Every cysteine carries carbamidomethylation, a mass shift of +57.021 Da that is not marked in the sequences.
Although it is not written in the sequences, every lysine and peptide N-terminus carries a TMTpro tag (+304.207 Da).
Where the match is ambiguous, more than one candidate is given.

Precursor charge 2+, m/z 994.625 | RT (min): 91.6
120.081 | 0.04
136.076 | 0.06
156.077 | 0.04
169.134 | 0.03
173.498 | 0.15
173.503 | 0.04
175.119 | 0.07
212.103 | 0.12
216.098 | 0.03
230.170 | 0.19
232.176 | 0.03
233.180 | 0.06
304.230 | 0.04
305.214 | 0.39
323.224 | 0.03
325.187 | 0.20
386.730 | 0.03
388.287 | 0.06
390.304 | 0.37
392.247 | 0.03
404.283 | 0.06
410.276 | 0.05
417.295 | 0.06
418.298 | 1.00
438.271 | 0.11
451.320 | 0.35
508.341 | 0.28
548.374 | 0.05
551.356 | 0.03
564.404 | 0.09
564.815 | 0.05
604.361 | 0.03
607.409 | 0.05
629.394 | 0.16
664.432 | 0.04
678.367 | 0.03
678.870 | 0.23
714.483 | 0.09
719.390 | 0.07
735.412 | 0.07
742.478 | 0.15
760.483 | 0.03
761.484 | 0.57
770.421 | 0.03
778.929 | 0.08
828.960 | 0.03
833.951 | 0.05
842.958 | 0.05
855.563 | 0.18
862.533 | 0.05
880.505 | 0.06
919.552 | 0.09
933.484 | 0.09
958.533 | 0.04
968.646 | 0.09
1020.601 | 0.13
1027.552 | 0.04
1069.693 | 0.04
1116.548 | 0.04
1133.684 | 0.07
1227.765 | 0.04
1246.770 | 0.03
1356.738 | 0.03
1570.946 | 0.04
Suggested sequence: LPNILLTGTPGVGK (99%)
Mods: only the fixed ones; Elemental formula: C79[13C]14H160N18[15N]4O24; Calculated mass: 1987.2327 Da; Share of listed intensity explained: 68%; Bonds covered: 12 of 13; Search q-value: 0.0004; Order taken from the database: P2-N3
Peak identities:
212.103 PN internal
305.214 cleaved tag
325.187 PNI internal
390.304 a1
418.298 b1
438.271 PNIL internal
451.320 y1
508.341 y2
551.356 PNILL internal
607.409 y3
629.394 b3
664.432 y4
714.483 a4
742.478 b4
761.484 y5
855.563 b5
862.533 y6
919.552 y7
968.646 b6
1020.601 y8
1069.693 b7
1133.684 y9
1227.765 b9
1246.770 y10
1570.946 y13

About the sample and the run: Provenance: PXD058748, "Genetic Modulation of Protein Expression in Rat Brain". The sample material stems from Rattus norvegicus. Sample details: material: whole brain. The protease here was trypsin. Fragmentation by HCD; spectra measured on Orbitrap Fusion.